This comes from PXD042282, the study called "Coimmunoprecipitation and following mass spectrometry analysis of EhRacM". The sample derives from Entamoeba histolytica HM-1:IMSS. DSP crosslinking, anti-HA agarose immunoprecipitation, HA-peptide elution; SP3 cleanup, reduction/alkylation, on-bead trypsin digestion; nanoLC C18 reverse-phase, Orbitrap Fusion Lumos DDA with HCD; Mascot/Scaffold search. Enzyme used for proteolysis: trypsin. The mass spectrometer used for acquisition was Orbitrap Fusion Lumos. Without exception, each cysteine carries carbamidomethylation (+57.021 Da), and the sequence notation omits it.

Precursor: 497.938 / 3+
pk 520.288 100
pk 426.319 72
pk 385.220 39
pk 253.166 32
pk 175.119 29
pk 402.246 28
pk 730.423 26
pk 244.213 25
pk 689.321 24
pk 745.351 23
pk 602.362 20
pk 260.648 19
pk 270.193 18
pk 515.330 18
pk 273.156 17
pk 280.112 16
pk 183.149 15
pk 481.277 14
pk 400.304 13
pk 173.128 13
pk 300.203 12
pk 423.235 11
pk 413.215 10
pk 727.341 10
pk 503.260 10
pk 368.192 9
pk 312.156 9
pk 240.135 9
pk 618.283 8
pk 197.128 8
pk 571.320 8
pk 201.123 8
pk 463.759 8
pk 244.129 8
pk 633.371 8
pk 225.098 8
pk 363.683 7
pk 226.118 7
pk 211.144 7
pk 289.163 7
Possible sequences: {"QNIDKYPLPFTR": 0.90}
Mods: none
Calculated monoisotopic mass: 1490.7882 Da
Share of listed intensity explained: 32%
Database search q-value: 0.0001
Taxon: Entamoeba histolytica
Stretches of unproven order: Q1-Y6, F10-T11
Fragment matches: 175.119 y1+, 225.098 b2-H2O+, 260.648 y4++, 423.235 y3+, 503.260 y4-NH3+, 520.288 y4+, 633.371 y5+, 730.423 y6+, 745.351 b6-NH3+